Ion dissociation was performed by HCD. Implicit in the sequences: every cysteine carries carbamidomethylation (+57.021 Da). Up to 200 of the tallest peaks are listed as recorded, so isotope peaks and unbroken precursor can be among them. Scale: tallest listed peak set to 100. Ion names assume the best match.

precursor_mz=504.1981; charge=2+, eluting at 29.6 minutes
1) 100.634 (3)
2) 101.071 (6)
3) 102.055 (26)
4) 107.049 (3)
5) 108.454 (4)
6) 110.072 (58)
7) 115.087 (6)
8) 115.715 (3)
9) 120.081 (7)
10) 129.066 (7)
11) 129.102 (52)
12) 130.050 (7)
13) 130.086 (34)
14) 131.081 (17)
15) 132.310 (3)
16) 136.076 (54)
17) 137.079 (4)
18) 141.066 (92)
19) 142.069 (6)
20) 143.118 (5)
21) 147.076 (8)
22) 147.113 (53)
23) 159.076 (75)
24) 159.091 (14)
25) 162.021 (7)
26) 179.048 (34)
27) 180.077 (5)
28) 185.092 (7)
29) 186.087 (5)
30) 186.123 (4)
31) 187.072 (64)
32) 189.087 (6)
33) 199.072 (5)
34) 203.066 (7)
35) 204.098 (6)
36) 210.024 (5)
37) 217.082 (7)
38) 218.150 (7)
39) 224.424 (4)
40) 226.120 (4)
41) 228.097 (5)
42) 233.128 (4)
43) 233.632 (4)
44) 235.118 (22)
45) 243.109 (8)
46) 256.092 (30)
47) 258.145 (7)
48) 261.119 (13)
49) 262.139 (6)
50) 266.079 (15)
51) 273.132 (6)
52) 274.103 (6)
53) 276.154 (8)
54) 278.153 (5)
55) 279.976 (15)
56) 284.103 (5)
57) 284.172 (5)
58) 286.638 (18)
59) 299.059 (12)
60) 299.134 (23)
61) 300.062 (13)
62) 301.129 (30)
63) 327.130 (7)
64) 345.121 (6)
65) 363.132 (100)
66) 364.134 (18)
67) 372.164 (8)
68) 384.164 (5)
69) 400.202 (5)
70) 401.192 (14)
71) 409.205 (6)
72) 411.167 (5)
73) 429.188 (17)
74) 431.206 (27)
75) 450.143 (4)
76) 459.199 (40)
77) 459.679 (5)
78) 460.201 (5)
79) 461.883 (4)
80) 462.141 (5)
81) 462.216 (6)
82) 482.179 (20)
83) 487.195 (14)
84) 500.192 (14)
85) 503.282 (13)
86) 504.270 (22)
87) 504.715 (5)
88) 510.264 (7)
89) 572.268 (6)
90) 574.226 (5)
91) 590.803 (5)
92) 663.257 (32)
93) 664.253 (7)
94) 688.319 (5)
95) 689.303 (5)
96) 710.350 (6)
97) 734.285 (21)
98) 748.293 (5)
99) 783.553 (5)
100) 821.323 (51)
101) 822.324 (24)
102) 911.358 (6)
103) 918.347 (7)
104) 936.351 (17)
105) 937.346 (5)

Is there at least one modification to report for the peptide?
Nope.

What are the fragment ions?
363.13 is y3 | 159.08 is a2 | 187.07 is b2 | 110.07 is immonium H | 136.08 is immonium Y | 821.32 is y7 | 459.20 is int SAYH | 179.05 is y1 | 663.26 is y5 | 301.13 is int YH | 256.09 is b3-H2O | 822.32 is y7 isotope | 235.12 is int HP | 734.29 is y6 | 482.18 is y4-H2O | 364.13 is y3 isotope | 936.35 is y8 | 266.08 is y2 | 500.19 is y4 | 372.16 is int AYH | 185.09 is int PS | 918.35 is y8-H2O | 327.13 is b4-H2O | 203.07 is int DS | 273.13 is int YH-CO | 345.12 is y3-H2O | 274.10 is b3 | 459.68 is y8-H2O^2 | 460.20 is int SAYH isotope | 411.17 is y7^2 | 137.08 is immonium Y isotope

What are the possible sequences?
ADSAYHPSC
Assignment confidence: secure

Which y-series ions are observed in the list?
y1, y2, y3, y4, y5, y6, y7 and y8.

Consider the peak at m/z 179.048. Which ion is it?
That peak, m/z 179.048, is y1: the last residue (C), charge 1+.

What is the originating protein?
Choline dehydrogenase, mitochondrial (CHDH, Q8NE62), residues 506 to 514.

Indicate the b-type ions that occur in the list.
b2 and b3.